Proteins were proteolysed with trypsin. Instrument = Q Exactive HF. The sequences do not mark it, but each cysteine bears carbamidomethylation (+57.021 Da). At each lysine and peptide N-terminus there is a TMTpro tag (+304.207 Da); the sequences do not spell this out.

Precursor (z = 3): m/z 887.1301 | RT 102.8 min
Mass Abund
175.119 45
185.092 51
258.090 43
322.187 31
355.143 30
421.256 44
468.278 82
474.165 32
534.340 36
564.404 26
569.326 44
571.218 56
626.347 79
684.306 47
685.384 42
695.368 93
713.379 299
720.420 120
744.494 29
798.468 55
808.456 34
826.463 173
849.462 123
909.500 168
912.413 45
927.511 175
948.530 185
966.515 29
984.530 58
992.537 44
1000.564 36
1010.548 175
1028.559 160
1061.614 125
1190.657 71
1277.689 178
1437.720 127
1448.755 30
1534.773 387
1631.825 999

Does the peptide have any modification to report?
No, none to report.

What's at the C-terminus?
R, that is, arginine.

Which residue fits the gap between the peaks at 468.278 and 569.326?
The residue matching the gap of 101.048 is threonine (T), residue mass 101.048.

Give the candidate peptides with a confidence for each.
YTGSLTTPPCSEIVEWIVFR
Confidence: 99%

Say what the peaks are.
175.119 (y1), 258.090 (int(PC)), 322.187 (y2), 355.143 (int(PPC)), 421.256 (y3), 468.278 (b1), 474.165 (int(PCSE)), 534.340 (y4), 569.326 (b2), 571.218 (int(PPCSE)), 626.347 (b3), 684.306 (int(PPCSEI)), 685.384 (a4), 695.368 (b4-H2O), 713.379 (b4), 720.420 (y5), 798.468 (a5), 808.456 (b5-H2O), 826.463 (b5), 849.462 (y6), 909.500 (b6-H2O), 927.511 (b6), 948.530 (y7), 1000.564 (a7), 1010.548 (b7-H2O), 1028.559 (b7), 1061.614 (y8), 1190.657 (y9), 1277.689 (y10), 1437.720 (y11), 1534.773 (y12), 1631.825 (y13)

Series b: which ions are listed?
b1, b2, b3, b4, b5, b6 and b7.

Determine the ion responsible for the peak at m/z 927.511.
The m/z 927.511 peak is b6, meaning the first 6 residues (YTGSLT), charge 1+.

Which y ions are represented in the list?
y1, y2, y3, y4, y5, y6, y7, y8, y9, y10, y11, y12 and y13.

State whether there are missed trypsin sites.
Missed cleavages: none.